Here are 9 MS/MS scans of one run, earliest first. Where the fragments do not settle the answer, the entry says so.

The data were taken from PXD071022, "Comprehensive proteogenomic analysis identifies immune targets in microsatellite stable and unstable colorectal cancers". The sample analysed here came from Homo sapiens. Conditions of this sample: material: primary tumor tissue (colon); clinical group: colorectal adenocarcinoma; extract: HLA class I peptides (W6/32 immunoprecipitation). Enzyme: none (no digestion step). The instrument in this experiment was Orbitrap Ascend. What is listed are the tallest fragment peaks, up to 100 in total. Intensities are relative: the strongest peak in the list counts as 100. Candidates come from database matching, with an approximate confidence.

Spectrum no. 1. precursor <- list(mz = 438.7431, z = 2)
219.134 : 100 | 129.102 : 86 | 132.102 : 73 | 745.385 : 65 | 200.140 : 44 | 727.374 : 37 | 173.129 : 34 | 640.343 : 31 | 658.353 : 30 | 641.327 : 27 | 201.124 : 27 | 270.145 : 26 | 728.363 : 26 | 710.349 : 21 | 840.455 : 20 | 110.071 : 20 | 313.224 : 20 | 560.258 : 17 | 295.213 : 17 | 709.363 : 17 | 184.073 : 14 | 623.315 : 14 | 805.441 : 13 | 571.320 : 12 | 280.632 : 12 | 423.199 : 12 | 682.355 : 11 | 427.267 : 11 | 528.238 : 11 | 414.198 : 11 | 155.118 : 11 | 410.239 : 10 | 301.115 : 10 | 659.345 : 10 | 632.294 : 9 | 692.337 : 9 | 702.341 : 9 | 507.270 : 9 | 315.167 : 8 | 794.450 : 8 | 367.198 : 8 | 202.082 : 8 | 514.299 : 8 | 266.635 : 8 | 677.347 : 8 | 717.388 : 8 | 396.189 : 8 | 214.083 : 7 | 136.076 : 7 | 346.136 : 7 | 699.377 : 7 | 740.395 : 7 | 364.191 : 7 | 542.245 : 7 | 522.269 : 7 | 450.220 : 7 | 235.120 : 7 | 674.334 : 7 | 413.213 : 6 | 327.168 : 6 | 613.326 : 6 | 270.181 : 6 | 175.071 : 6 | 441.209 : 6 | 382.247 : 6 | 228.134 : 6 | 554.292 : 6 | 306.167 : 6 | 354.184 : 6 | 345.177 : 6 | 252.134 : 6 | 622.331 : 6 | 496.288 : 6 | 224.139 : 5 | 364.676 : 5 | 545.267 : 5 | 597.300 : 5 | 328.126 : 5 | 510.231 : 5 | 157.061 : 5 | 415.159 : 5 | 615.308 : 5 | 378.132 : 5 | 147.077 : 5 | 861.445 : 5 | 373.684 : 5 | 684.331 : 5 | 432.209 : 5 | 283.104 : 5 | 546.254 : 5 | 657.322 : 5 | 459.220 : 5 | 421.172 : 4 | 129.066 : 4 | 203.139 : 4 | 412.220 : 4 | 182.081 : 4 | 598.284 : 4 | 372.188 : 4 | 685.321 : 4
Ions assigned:
| m/z | ion |
|---|---|
| 132.102 | y1 |
| 147.077 | int SS-CO |
| 157.061 | int SS-H2O |
| 175.071 | int SS |
| 184.073 | int NS-H2O |
| 200.140 | b2 |
| 201.124 | y2-H2O |
| 202.082 | int NS |
| 219.134 | y2 |
| 228.134 | int IN |
| 295.213 | b3-H2O |
| 306.167 | y3 |
| 313.224 | b3 |
| 315.167 | int INS |
| 345.177 | y4-H2O |
| 346.136 | int NSGS |
| 364.191 | b8-H2O 2+ |
| 372.188 | int INSG |
| 410.239 | b4-NH3 |
| 427.267 | b4 |
| 432.209 | y5-H2O |
| 450.220 | y5 |
| 496.288 | b5-H2O |
| 514.299 | b5 |
| 546.254 | y6-H2O |
| 554.292 | b6-NH3 |
| 571.320 | b6 |
| 640.343 | b7-H2O |
| 641.327 | b7-NH3 |
| 658.353 | b7 |
| 677.347 | y7 |
| 717.388 | a8 |
| 727.374 | b8-H2O |
| 728.363 | b8-NH3 |
| 745.385 | b8 |
| 805.441 | y8 |
Candidates, best first:
1. AKINSGSSL: secure
Calculated monoisotopic mass: 875.4712 Da

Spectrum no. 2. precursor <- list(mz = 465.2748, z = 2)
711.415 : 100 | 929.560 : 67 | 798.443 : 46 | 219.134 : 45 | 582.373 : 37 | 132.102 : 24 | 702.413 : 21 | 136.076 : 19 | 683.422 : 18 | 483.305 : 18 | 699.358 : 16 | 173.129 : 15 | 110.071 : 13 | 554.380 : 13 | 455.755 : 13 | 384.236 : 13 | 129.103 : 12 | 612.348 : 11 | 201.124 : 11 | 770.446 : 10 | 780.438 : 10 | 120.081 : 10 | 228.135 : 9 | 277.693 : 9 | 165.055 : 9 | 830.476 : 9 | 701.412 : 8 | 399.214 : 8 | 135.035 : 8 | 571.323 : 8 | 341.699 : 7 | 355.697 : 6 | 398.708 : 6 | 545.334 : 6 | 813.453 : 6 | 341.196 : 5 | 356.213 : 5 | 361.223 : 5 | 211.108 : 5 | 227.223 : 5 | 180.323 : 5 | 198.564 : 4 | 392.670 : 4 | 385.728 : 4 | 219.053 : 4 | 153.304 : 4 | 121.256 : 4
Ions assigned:
| m/z | ion |
|---|---|
| 132.102 | y1 |
| 201.124 | y2-H2O |
| 211.108 | b2-NH3 |
| 219.134 | y2 |
| 228.135 | b2 |
| 356.213 | b6 2+ |
| 384.236 | b3 |
| 483.305 | b4 |
| 554.380 | a5 |
| 582.373 | b5 |
| 683.422 | a6 |
| 702.413 | y6 |
| 711.415 | b6 |
| 780.438 | b7-H2O |
| 798.443 | b7 |
| 813.453 | y7-NH3 |
| 830.476 | y7 |
Candidates, best first:
1. VQRVVESL: secure
Calculated monoisotopic mass: 928.5342 Da

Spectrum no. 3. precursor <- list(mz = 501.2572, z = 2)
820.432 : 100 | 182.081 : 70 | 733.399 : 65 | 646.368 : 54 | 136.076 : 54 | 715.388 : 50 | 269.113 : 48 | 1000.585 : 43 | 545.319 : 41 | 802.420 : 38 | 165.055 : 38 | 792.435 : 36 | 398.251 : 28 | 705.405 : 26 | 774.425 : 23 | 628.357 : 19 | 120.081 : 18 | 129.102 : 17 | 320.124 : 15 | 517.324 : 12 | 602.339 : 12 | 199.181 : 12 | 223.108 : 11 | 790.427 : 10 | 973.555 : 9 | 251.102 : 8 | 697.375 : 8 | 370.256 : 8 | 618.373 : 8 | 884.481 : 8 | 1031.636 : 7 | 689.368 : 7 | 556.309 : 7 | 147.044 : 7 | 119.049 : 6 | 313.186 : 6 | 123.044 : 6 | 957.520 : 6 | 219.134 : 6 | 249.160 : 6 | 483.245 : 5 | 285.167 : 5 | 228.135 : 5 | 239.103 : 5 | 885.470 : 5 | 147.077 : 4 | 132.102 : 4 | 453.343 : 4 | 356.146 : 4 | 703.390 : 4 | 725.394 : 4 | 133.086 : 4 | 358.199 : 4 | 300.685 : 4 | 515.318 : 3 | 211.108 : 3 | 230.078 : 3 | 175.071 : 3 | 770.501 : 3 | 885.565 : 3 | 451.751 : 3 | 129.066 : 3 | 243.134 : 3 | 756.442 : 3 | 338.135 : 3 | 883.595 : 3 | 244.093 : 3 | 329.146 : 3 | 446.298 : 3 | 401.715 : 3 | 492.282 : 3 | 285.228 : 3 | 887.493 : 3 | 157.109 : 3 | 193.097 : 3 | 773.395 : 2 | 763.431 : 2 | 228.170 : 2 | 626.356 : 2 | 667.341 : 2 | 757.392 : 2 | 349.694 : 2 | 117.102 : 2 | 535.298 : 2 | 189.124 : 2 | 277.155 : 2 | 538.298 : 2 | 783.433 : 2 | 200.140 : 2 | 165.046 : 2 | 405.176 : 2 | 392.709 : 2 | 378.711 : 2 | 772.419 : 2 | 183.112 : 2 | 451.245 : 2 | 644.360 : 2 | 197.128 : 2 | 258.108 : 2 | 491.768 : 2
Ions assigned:
| m/z | ion |
|---|---|
| 120.081 | F immonium |
| 136.076 | Y immonium |
| 147.077 | int SS-CO |
| 175.071 | int SS |
| 182.081 | y1 |
| 251.102 | y2-H2O |
| 269.113 | y2 |
| 285.167 | b2 |
| 338.135 | y3-H2O |
| 356.146 | y3 |
| 358.199 | b6-H2O 2+ |
| 370.256 | a3 |
| 398.251 | b3 |
| 401.715 | b7-H2O 2+ |
| 517.324 | a4 |
| 545.319 | b4 |
| 618.373 | a5 |
| 628.357 | b5-H2O |
| 646.368 | b5 |
| 705.405 | a6 |
| 715.388 | b6-H2O |
| 733.399 | b6 |
| 792.435 | a7 |
| 802.420 | b7-H2O |
| 820.432 | b7 |
Candidates, best first:
1. RQIFTSSY: secure
Calculated monoisotopic mass: 1000.4978 Da

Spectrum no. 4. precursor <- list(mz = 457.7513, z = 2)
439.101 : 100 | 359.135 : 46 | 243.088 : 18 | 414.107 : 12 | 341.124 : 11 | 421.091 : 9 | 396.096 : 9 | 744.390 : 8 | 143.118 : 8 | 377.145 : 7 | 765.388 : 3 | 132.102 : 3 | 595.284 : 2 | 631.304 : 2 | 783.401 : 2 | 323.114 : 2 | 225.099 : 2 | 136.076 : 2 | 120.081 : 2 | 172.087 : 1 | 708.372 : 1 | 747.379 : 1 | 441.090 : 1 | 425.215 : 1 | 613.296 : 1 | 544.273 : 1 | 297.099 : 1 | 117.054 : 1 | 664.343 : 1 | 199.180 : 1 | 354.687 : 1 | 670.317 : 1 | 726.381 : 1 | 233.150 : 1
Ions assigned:
| m/z | ion |
|---|---|
| 132.102 | y1 |
| 143.118 | a2 |
| 233.150 | y2 |
| 544.273 | y5 |
| 613.296 | y6-H2O |
| 631.304 | y6 |
| 664.343 | b7-H2O |
| 726.381 | y7-H2O |
| 744.390 | y7 |
| 765.388 | b8-H2O |
| 783.401 | b8 |
Candidates, best first:
1. GLLSHSSTL: probable
Calculated monoisotopic mass: 913.4869 Da

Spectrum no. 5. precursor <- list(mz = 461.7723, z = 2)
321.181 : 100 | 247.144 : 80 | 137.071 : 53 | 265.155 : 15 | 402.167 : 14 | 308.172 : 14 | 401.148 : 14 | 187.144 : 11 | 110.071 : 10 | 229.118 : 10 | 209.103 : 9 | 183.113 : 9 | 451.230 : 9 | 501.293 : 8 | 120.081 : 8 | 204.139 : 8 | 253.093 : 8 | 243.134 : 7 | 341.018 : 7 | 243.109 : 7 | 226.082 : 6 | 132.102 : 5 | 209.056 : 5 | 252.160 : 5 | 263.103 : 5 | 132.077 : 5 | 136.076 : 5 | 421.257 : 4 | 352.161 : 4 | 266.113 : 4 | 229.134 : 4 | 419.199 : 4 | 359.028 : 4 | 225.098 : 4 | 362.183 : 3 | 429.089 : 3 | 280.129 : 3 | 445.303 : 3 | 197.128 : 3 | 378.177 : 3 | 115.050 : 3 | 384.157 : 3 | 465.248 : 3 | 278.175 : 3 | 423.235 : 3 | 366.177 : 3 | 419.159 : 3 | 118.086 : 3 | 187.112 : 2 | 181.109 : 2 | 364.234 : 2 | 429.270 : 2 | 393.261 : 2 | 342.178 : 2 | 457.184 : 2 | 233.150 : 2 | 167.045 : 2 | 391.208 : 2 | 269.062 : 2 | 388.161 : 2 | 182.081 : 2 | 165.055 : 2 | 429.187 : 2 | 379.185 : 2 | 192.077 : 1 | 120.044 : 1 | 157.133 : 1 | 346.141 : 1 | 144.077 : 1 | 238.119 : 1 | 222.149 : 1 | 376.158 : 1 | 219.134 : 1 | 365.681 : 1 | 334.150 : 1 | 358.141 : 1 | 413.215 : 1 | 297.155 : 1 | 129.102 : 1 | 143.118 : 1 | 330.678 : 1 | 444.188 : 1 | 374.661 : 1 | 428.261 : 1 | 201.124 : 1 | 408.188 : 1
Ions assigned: no assignments
Candidates, best first: unassigned

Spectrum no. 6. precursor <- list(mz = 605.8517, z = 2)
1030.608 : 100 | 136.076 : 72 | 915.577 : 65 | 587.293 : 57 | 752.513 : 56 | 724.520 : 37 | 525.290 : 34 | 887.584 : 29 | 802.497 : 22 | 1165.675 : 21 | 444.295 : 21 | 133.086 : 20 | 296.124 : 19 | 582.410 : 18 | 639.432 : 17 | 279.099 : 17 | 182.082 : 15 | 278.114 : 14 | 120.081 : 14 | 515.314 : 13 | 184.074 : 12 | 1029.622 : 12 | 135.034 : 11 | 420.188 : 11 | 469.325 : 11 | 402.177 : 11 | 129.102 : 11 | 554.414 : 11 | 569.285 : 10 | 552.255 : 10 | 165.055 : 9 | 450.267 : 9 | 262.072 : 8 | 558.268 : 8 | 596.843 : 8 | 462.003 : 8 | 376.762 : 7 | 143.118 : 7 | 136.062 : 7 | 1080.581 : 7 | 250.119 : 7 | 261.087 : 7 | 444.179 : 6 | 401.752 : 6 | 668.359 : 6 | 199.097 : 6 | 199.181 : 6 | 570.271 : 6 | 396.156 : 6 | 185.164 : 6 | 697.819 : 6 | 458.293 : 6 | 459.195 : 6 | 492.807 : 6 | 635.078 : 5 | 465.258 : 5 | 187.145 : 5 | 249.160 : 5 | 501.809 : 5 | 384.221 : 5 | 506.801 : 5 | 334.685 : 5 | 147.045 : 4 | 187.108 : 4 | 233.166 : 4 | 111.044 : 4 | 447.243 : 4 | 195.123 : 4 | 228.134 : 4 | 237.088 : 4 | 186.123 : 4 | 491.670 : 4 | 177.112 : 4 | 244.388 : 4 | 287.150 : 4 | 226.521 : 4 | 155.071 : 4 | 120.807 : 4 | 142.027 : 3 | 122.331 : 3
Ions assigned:
| m/z | ion |
|---|---|
| 136.076 | Y immonium |
| 182.082 | y1 |
| 278.114 | y2-H2O |
| 279.099 | y2-NH3 |
| 296.124 | y2 |
| 376.762 | b7 2+ |
| 458.293 | b8 2+ |
| 469.325 | b4 |
| 506.801 | b9-NH3 2+ |
| 515.314 | b9 2+ |
| 554.414 | a5 |
| 582.410 | b5 |
| 596.843 | parent-H2O 2+ |
| 639.432 | b6 |
| 724.520 | a7 |
| 752.513 | b7 |
| 887.584 | a8 |
| 915.577 | b8 |
| 1029.622 | b9 |
Candidates, best first:
1. RKAIIGLYNY: secure
Calculated monoisotopic mass: 1209.6870 Da

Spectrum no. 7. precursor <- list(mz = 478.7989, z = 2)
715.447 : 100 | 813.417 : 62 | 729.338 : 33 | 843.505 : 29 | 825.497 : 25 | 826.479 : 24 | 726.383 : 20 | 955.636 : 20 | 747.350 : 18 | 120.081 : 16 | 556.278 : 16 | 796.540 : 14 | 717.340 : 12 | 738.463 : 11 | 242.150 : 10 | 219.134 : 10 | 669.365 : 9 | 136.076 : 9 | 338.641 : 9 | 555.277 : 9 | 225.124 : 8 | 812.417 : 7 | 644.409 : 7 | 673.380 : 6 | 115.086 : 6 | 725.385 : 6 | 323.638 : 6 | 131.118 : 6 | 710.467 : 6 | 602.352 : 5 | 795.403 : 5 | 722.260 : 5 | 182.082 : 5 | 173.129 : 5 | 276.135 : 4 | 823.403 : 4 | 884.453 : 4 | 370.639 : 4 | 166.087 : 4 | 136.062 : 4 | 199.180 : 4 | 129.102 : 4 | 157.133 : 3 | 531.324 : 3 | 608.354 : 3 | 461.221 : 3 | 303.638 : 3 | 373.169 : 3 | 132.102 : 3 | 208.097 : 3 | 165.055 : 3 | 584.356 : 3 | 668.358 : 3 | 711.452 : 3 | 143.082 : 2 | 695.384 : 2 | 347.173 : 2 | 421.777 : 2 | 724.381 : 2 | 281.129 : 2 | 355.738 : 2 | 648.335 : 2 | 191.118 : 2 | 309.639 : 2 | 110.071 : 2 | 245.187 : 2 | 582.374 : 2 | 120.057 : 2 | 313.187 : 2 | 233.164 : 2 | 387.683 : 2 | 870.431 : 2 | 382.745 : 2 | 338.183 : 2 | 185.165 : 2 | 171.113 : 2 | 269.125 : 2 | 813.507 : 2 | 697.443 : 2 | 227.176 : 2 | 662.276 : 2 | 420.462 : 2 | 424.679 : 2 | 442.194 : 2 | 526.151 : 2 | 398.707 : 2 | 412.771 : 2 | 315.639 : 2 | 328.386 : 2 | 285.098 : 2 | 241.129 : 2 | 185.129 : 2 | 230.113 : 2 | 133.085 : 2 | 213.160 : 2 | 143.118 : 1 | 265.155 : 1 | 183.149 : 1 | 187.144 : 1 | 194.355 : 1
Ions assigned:
| m/z | ion |
|---|---|
| 132.102 | y1 |
| 219.134 | y2 |
| 225.124 | b2-NH3 |
| 242.150 | b2 |
| 313.187 | b3 |
| 531.324 | y5 |
| 582.374 | b5 |
| 644.409 | y6 |
| 697.443 | y7-H2O |
| 710.467 | a7 |
| 715.447 | y7 |
| 738.463 | b7 |
| 825.497 | b8 |
| 826.479 | y8-NH3 |
| 843.505 | y8 |
Candidates, best first:
1. IQALRGVSL: probable
2. LQALGRVSI: outside chance
Calculated monoisotopic mass: 955.5815 Da

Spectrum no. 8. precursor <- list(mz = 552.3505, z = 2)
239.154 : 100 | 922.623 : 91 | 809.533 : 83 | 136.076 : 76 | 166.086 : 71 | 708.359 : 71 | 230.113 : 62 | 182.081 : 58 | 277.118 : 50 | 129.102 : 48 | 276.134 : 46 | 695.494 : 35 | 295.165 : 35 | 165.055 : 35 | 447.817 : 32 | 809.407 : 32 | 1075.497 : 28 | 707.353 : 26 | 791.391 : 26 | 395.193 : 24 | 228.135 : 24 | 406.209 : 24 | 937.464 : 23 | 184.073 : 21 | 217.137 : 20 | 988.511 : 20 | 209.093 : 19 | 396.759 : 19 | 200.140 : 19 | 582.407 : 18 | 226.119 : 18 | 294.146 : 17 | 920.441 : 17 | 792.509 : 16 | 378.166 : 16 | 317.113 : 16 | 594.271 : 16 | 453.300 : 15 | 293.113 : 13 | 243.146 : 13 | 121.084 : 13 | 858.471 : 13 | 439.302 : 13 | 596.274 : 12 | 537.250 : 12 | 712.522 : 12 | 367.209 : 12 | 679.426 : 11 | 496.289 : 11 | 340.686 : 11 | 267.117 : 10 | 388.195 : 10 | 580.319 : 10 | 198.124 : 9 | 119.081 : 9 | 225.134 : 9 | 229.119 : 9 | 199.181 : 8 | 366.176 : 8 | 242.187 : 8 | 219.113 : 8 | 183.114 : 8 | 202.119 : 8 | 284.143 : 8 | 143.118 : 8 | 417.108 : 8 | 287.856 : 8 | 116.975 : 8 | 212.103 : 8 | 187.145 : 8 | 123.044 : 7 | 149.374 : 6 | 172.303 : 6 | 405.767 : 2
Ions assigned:
| m/z | ion |
|---|---|
| 136.076 | Y immonium |
| 182.081 | y1 |
| 183.114 | b2-NH3 |
| 200.140 | b2 |
| 295.165 | y2 |
| 396.759 | b7-NH3 2+ |
| 453.300 | b8-NH3 2+ |
| 582.407 | b5 |
| 695.494 | b6 |
| 792.509 | b7-NH3 |
| 809.533 | b7 |
| 922.623 | b8 |
Candidates, best first:
1. AKRLLINLY: secure
Calculated monoisotopic mass: 1102.6863 Da
Apparently also in the isolation window: NKYMGLTQF [z=2] - y1 166.086, b2 243.146, y2 294.146, y3 395.193, b3 406.209, b4 537.250, b5 594.271, b6 707.353

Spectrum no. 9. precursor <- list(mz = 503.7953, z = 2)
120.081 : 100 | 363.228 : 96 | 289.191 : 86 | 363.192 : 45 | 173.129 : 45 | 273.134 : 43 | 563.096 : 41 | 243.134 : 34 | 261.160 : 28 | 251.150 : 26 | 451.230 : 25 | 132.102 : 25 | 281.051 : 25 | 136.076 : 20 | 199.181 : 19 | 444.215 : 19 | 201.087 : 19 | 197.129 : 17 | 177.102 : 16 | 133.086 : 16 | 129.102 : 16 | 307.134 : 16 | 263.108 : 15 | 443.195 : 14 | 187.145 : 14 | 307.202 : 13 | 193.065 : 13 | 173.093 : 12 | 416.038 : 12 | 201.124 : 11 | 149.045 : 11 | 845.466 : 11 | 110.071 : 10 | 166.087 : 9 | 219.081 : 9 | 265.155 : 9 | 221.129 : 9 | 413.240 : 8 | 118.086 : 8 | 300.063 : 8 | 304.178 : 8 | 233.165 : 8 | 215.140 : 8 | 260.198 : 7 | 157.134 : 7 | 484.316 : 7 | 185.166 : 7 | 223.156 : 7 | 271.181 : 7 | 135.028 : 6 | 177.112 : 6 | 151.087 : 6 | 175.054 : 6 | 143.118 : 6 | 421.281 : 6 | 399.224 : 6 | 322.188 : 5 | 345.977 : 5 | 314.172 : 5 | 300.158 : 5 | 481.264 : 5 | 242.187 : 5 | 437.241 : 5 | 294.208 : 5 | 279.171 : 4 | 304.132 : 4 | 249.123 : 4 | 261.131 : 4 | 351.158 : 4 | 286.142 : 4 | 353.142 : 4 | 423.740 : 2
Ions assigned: no assignments
Candidates, best first: unknown